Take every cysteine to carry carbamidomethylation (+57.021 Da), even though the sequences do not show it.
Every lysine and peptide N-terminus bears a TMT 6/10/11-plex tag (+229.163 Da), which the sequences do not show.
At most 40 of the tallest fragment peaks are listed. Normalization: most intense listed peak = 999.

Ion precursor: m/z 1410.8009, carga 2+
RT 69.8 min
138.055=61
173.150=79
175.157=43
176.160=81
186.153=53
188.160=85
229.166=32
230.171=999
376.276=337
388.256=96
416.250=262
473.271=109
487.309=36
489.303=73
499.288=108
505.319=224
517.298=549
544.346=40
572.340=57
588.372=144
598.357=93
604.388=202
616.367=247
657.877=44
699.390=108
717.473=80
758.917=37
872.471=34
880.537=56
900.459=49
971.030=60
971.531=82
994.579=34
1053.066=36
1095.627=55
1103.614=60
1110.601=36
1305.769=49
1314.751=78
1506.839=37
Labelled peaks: intact tag = 230.171, y1+ = 376.276, a1+ = 388.256, b1+ = 416.250, y2-H2O+ = 487.309, a2+ = 489.303, b2-H2O+ = 499.288, y2+ = 505.319, b2+ = 517.298, a3+ = 588.372, b3-H2O+ = 598.357, y3+ = 604.388, b3+ = 616.367, int PEKD = 699.390, y4+ = 717.473, y5+ = 880.537, b14++ = 971.030, b14++ iso1 = 971.531, y6+ = 994.579, y7+ = 1095.627, y9+ = 1305.769, b7+ = 1314.751, y12+ = 1506.839
Candidate sequences:
1) WTVPEKDGGSPITNYIVEK - 0.99
Mass error: +6.9 ppm; Backbone bonds with an ion: 12 of 18; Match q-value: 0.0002; From protein: Titin (Ttn, A2ASS6); Organism: Mus musculus

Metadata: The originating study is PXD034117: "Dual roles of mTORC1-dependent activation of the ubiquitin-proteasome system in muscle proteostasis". Species of origin: Mus musculus. Sample details: material: skeletal muscle. The enzyme used for digestion was trypsin. Source instrument: Q Exactive HF.